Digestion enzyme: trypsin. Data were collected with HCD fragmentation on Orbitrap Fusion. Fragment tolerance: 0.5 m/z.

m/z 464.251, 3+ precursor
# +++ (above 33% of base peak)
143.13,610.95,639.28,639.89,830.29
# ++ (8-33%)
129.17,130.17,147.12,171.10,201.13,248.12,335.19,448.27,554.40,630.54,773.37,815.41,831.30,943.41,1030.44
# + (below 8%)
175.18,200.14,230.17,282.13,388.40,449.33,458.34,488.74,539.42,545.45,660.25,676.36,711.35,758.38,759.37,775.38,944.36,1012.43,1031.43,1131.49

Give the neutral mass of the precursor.
1389.731 Da; that is (m/z − 1.00728) times 3.

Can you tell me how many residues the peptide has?
12 residues.

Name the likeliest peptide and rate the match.
LGLMREQDISTK
ID confidence: 99%

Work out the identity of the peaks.
129.17	y1-H2O
143.13	a2
147.12	y1
171.10	b2
230.17	y2-H2O
248.12	y2
282.13	y5(2+)
335.19	y3
448.27	y4
449.33	y4 13C
458.34	precursor-H2O(3+)
488.74	y8(2+)
554.40	y9(2+)
610.95	y10(2+)
630.54	y11-H2O(2+)
639.28	y11(2+)
943.41	b8
944.36	b8 13C

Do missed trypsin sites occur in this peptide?
1 missed: after R5.

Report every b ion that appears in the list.
b2 and b8.

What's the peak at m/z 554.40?
m/z 554.40: y9(2+), the last 9 residues (MREQDISTK), charge 2+.

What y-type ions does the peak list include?
y1, y2, y3, y4, y5, y8, y9, y10 and y11.